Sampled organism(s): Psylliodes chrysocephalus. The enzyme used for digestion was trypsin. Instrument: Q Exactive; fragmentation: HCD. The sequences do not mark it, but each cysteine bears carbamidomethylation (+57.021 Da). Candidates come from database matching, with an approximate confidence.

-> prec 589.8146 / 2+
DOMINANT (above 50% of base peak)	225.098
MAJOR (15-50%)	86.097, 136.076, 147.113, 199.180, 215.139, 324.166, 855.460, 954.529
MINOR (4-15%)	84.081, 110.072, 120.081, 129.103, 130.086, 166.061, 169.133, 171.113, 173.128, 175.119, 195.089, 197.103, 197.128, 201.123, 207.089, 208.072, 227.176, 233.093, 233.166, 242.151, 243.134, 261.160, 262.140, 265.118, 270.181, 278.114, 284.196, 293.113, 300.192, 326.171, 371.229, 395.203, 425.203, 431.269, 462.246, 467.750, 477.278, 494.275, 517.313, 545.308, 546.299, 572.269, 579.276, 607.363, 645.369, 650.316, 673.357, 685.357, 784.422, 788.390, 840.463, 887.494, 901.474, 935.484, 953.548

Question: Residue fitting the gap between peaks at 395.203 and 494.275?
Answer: Subtraction gives 99.072, which matches the residue mass of valine (V) (99.068).

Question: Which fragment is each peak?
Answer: 147.113 = y1; 262.140 = y2; 425.203 = y3; 572.269 = y4; 685.357 = y5; 784.422 = y6; 855.460 = y7; 954.529 = y8; 546.299 = y9++; 225.098 = b2; 324.166 = b3; 395.203 = b4; 494.275 = b5; 129.103 = y1-H2O; 130.086 = y1-NH3; 207.089 = b2-H2O; 197.103 = a2; 171.113 = VA internal; 233.166 = LF-CO internal; 261.160 = LF internal; 270.181 = VAV internal; 284.196 = AVL internal; 84.081 = imm K-NH3; 86.097 = imm L/I; 110.072 = imm H; 120.081 = imm F; 136.076 = imm Y

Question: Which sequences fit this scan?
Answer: SHVAVLFYDK (99%)

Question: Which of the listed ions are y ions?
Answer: y1, y2, y3, y4, y5, y6, y7, y8 and y9.